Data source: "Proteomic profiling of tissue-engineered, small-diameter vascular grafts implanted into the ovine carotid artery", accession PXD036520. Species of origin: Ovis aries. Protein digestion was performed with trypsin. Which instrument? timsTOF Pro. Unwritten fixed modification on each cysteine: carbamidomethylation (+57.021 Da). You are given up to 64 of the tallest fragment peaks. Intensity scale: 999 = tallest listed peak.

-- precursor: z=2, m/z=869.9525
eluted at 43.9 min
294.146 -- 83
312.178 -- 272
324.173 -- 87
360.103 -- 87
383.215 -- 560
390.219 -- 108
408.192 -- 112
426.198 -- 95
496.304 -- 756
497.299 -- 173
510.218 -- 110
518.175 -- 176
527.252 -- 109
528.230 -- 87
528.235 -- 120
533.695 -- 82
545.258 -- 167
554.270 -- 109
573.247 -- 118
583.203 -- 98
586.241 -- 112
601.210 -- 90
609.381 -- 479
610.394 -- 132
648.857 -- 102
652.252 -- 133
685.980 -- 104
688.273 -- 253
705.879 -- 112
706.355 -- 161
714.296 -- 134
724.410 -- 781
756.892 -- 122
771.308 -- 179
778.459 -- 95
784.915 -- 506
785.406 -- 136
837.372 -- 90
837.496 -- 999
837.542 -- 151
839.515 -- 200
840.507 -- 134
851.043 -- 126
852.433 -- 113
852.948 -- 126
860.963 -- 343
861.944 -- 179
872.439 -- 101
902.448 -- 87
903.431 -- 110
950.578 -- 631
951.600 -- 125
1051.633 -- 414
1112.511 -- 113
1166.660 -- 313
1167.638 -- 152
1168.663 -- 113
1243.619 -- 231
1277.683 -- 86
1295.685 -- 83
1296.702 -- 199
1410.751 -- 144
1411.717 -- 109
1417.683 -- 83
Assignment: GLGTDEDTIIDIIAHR (99%)
Modified residues: none; Elemental formula: C74H123N21O27; Calculated monoisotopic mass: 1737.8897 Da; Precursor mass error: +0.4 ppm; Backbone bonds with an ion: 11 of 15; Neutral mass: 1737.890 Da
Explained peaks: y2 312.178 | internal-DED 360.103 | y3 383.215 | b5-H2O 426.198 | y4 496.304 | a6 545.258 | b6 573.247 | y5 609.381 | b7 688.273 | y6 724.410 | b8-H2O 771.308 | y14++ 784.915 | y7 837.496 | precursor-H2O++ 860.963 | y8 950.578 | y9 1051.633 | b11-H2O 1112.511 | y10 1166.660 | b12 1243.619 | y11-H2O 1277.683 | y11 1295.685